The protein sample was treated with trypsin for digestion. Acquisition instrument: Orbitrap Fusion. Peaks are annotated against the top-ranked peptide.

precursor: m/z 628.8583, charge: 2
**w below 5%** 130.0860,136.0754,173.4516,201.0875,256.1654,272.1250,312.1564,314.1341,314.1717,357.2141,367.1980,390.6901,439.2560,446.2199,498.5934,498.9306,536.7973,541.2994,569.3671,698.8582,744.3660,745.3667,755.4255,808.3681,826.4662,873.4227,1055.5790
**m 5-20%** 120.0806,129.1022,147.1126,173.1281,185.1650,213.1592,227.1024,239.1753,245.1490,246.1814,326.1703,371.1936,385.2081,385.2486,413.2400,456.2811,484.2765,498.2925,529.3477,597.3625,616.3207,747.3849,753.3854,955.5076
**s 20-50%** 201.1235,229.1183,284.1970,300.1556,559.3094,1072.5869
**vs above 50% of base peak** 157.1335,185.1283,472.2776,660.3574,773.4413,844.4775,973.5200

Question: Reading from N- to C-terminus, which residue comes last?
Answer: Lysine [K].

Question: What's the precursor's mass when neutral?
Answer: It comes to 1255.702 Da, via (m/z − 1.00728) × 2.

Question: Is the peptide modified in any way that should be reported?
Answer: No.

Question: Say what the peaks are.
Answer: 147.1126: y(1), 246.1814: y(2), 472.2776: y(4), 559.3094: y(5), 660.3574: y(6), 773.4413: y(7), 844.4775: y(8), 973.5200: y(9), 1072.5869: y(10), 536.7973: y(10)^2, 185.1283: b(2), 284.1970: b(3), 413.2400: b(4), 484.2765: b(5), 597.3625: b(6), 129.1022: y(1)-18, 130.0860: y(1)-17, 357.2141: y(3)-18, 541.2994: y(5)-18, 755.4255: y(7)-18, 826.4662: y(8)-18, 955.5076: y(9)-18, 157.1335: a(2), 456.2811: a(5), 569.3671: a(6), 185.1650: int(LV-28), 201.0875: int(EA), 201.1235: int(VE-28), 213.1592: int(LV), 227.1024: int(PE), 229.1183: int(VE), 300.1556: int(VEA), 314.1341: int(SPE), 314.1717: int(EAL), 326.1703: int(PEV)

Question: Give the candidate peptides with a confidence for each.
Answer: ALVEALTSPEVK 0.99

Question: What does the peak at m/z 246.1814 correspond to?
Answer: m/z 246.1814 represents y(2), namely the last 2 residues (VK), charge 1+.

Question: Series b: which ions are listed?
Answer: b2, b3, b4, b5 and b6.